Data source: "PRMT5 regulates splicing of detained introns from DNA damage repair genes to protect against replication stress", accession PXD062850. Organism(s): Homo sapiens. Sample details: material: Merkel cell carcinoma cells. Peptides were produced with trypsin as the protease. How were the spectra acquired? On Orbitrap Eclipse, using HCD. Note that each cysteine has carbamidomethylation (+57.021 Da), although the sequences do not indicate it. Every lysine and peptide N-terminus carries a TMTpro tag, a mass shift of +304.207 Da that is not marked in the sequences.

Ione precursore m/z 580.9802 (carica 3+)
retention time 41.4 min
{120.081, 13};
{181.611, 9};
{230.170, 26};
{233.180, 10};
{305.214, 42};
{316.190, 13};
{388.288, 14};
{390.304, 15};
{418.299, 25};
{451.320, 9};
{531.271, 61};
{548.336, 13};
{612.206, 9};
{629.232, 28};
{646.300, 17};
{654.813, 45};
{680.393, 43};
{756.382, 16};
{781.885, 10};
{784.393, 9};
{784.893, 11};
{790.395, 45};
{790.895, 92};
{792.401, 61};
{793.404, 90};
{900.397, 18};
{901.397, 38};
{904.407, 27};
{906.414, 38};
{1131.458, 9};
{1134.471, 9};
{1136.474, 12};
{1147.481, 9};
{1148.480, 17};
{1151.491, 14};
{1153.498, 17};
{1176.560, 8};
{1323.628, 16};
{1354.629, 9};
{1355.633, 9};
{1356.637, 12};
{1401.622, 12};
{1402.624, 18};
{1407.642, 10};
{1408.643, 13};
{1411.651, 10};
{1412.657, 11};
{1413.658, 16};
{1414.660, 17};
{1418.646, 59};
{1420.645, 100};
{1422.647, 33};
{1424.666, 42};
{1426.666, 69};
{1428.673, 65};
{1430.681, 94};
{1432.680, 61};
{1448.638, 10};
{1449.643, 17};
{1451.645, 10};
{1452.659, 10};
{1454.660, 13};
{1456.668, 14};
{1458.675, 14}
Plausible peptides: unknown
Precursor neutral mass: 1739.919 Da